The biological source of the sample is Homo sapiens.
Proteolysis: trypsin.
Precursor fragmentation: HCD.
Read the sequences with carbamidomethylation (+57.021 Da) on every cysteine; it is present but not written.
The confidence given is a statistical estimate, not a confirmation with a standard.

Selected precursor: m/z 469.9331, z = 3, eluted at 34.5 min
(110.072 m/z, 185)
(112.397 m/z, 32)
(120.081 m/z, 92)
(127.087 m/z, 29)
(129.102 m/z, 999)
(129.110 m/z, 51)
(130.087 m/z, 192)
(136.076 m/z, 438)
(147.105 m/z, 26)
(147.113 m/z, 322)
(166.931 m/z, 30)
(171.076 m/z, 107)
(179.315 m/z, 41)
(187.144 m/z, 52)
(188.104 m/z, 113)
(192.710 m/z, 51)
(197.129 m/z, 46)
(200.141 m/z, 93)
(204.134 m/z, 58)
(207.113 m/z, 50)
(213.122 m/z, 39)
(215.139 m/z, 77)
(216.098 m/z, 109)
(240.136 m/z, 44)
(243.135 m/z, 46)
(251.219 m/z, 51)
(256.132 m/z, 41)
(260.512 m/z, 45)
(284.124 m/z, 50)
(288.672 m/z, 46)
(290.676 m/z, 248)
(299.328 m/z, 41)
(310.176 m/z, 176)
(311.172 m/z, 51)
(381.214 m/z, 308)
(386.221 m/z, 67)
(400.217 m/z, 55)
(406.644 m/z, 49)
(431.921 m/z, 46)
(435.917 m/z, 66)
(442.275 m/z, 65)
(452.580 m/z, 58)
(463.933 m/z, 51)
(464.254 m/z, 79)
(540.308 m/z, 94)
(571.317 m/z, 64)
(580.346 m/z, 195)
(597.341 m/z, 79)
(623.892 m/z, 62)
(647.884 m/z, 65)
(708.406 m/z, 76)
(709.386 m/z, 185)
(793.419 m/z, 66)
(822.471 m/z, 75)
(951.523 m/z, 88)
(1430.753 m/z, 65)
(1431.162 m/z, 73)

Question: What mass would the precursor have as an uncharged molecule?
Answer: With 1.00728 as the proton mass, (m/z − 1.00728) × 3 = 1406.777 Da.

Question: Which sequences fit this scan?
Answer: NTLKELEAKAYK
P(correct): 99%
Not ruled out: none found

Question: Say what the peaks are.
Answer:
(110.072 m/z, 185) ?
(112.397 m/z, 32) ?
(120.081 m/z, 92) ?
(127.087 m/z, 29) ?
(129.102 m/z, 999) y1-H2O
(129.110 m/z, 51) ?
(130.087 m/z, 192) y1-NH3
(136.076 m/z, 438) immonium Y
(147.105 m/z, 26) ?
(147.113 m/z, 322) y1
(166.931 m/z, 30) ?
(171.076 m/z, 107) ?
(179.315 m/z, 41) ?
(187.144 m/z, 52) internal TL-CO
(188.104 m/z, 113) a2
(192.710 m/z, 51) ?
(197.129 m/z, 46) internal TL-H2O
(200.141 m/z, 93) internal AK
(204.134 m/z, 58) ?
(207.113 m/z, 50) ?
(213.122 m/z, 39) ?
(215.139 m/z, 77) internal TL
(216.098 m/z, 109) b2
(240.136 m/z, 44) ?
(243.135 m/z, 46) internal EL
(251.219 m/z, 51) ?
(256.132 m/z, 41) ?
(260.512 m/z, 45) ?
(284.124 m/z, 50) ?
(288.672 m/z, 46) ?
(290.676 m/z, 248) y5^2
(299.328 m/z, 41) ?
(310.176 m/z, 176) y2
(311.172 m/z, 51) b3-H2O
(381.214 m/z, 308) y3
(386.221 m/z, 67) ?
(400.217 m/z, 55) internal EAKA
(406.644 m/z, 49) ?
(431.921 m/z, 46) y11^3
(435.917 m/z, 66) ?
(442.275 m/z, 65) ?
(452.580 m/z, 58) ?
(463.933 m/z, 51) parent-H2O^3
(464.254 m/z, 79) parent-NH3^3
(540.308 m/z, 94) y9^2
(571.317 m/z, 64) ?
(580.346 m/z, 195) y5
(597.341 m/z, 79) ?
(623.892 m/z, 62) ?
(647.884 m/z, 65) ?
(708.406 m/z, 76) ?
(709.386 m/z, 185) y6
(793.419 m/z, 66) ?
(822.471 m/z, 75) y7
(951.523 m/z, 88) ?
(1430.753 m/z, 65) ?
(1431.162 m/z, 73) ?